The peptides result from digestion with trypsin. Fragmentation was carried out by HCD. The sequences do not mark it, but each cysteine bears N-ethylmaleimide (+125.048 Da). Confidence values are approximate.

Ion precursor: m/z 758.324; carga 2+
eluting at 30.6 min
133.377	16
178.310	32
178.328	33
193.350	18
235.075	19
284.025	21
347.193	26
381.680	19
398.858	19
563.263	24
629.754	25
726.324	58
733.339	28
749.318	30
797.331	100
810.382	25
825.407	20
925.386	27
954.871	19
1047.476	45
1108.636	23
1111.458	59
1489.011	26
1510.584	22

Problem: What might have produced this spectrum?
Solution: IGSM(ox)WQSM(ox)TDAEK, probability 99%

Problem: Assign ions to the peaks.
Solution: 347.193 is y3 | 563.263 is y5 | 797.331 is y7 | 925.386 is y8 | 1111.458 is y9 | 629.754 is y10 2+ | 726.324 is precursor-CH4SO 2+ | 749.318 is precursor-H2O 2+

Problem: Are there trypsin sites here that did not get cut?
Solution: No missed cleavages.

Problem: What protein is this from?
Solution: RHTO0S04e03884g1_1 (RHTO0S_04e03884g, A0A061AP35, Rhodotorula toruloides), residues 131 to 143 (not unique: other genes encoding it, 2).

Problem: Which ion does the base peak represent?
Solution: The ion at m/z 797.331 is y7, corresponding to the last 7 residues (SMTDAEK), charge 1+.